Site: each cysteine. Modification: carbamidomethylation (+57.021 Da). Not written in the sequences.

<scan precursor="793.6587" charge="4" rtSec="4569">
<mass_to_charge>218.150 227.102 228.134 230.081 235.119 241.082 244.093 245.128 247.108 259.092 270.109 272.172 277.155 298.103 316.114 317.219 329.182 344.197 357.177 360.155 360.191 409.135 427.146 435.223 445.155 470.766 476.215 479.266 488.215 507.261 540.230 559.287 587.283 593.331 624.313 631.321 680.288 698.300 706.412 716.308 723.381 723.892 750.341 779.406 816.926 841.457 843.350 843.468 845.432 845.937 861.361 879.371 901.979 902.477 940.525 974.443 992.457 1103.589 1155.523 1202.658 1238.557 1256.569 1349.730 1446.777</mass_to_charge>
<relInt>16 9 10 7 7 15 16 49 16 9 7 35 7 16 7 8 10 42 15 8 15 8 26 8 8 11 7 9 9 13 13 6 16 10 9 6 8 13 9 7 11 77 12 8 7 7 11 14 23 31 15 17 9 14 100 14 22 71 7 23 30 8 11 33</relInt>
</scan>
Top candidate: EGEELGTYLYTILGGEPFVYPHLFEVAK
Assignment confidence: high
Competing matches: none found
Formula: C151H219N31O44
Monoisotopic mass: 3170.5852 Da
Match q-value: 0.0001
Source protein: Fe-S oxidoreductase (COPRO5265_1239, B5Y9U8)
Location: 146-173
Taxon: Coprothermobacter proteolyticus
Measured neutral mass: 3170.606 Da
Order not fixed by the main ion series: E1-E3, L5-T7, G15-E16, F24-E25, A27-K28
Identified fragments: 218.150: y2+, 227.102: internal-EP, 228.134: internal-LGG, 235.119: internal-PH, 241.082: internal-EE-H2O, 244.093: internal-GGE, 245.128: internal-PF, 259.092: internal-EE, 277.155: internal-YL, 298.103: b3-H2O+, 316.114: b3+, 317.219: y3+, 344.197: internal-PFV, 357.177: internal-LGGE, 360.191: internal-VYP, 427.146: b4-H2O+, 435.223: internal-LGTY, 445.155: b4+, 470.766: y8++, 507.261: internal-PFVY, 540.230: b5-H2O+, 593.331: y5+, 624.313: internal-PHLFE, 698.300: b7-H2O+, 706.412: y6+, 716.308: b7+, 723.381: internal-PHLFEV, 723.892: y12++, 779.406: y13-H2O++, 816.926: y14++, 843.468: y7+, 845.432: y15++, 845.937: y15++ isotope, 861.361: b8-H2O+, 879.371: b8+, 901.979: y16++, 902.477: y16++ isotope, 940.525: y8+, 974.443: b9-H2O+, 992.457: b9+, 1103.589: y9+, 1155.523: b10+, 1202.658: y10+, 1238.557: b11-H2O+, 1256.569: b11+, 1349.730: y11+, 1446.777: y12+

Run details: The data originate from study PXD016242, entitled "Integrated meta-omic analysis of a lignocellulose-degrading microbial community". Conditions of this sample: organism: SEM1b microbial consortium (Ruminiclostridium thermocellum, Coprothermobacter proteolyticus, Methanothermobacter thermautotrophicus and others); material: cells from culture; medium: spruce cellulose medium; time: 23 h. Proteins were digested with trypsin. Mass spectrometer Q Exactive, fragmentation HCD.